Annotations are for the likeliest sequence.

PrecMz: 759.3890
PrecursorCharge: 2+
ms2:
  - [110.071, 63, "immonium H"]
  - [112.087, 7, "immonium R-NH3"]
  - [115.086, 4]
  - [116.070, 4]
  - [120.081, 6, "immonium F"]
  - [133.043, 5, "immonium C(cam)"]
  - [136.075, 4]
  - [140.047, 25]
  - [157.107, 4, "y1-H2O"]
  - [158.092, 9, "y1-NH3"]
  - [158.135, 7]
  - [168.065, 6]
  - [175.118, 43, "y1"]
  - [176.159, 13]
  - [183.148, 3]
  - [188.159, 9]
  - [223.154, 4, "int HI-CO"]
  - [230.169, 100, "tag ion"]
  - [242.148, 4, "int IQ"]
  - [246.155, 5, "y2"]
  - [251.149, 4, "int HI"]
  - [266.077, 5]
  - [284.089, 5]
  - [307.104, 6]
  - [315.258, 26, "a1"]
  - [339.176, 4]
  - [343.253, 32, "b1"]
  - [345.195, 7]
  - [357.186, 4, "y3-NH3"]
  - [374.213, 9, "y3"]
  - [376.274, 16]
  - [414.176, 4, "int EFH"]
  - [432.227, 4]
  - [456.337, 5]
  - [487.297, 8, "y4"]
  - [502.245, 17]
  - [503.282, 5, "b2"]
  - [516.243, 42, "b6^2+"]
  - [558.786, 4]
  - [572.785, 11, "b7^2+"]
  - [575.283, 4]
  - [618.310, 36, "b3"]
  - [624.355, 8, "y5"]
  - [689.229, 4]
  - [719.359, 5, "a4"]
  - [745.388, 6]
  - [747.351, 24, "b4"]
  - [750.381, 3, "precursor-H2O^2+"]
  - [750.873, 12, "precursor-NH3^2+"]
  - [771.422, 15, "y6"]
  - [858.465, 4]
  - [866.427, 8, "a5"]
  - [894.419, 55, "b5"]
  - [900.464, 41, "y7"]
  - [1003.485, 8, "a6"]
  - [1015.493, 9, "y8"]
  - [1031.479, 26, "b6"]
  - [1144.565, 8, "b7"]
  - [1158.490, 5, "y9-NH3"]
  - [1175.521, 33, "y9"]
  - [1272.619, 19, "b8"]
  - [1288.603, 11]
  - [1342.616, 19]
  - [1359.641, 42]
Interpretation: [TMT6plex]-IC[Carbamidomethyl]DEFHIQAR
Probability correct: 99%
Modified residues: a TMT 6/10/11-plex tag on the N-terminus and carbamidomethylation on C2
Elemental formula: C63[13C]4H105N18[15N]O19S
Calculated monoisotopic mass: 1516.7659 Da
Cleavages seen: 9 of 9
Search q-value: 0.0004
Residues the ladder does not order: none

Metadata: Source species: Nematostella vectensis. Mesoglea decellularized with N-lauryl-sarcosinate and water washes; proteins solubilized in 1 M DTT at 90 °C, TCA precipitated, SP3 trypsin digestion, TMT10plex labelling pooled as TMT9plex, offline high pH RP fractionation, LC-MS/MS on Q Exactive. Sample conditions: material: decellularized mesoglea (extracellular matrix). The proteins had been digested by trypsin. The instrument used was Q Exactive.